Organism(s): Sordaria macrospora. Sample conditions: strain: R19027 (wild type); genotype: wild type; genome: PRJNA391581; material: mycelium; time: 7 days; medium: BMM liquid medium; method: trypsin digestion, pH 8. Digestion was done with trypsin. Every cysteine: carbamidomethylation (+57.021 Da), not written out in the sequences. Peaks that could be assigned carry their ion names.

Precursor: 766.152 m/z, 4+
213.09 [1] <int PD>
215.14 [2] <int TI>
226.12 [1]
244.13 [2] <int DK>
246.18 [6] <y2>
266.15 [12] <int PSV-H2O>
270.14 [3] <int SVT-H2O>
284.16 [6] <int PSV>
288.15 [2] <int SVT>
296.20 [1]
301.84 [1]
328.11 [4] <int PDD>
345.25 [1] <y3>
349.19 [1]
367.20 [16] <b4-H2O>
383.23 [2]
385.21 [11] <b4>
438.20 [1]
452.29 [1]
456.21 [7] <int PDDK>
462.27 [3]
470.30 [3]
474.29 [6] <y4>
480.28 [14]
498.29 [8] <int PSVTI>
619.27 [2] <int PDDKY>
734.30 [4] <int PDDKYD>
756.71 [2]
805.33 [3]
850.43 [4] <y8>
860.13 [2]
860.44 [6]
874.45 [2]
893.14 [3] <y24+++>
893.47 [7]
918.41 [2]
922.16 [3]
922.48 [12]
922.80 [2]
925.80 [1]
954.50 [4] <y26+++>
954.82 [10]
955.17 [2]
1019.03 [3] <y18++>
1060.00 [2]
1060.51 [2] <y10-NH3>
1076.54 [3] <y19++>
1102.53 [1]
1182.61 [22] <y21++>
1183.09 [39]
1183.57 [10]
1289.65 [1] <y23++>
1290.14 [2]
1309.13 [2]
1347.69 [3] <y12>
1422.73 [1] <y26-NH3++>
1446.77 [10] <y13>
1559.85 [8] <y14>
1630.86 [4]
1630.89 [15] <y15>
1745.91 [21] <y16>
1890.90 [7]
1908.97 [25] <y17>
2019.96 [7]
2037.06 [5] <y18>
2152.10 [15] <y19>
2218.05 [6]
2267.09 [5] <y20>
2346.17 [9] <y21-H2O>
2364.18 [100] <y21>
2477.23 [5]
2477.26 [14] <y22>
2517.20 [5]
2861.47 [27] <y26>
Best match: VTPSVTIPDDKYDALVNRVQFGGDEVVK (prob. 0.99)
Mods: none | Formula: C136H217N35O45 | Matched intensity: 69% | Backbone bonds with an ion: 18 of 27 | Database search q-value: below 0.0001 | From protein: Malate dehydrogenase (SMACR_07106, A0A8S8ZPP0) | Residues whose order the peaks leave open: V1-T2, P3-S4, N17-Q20, F21-D24, V27-K28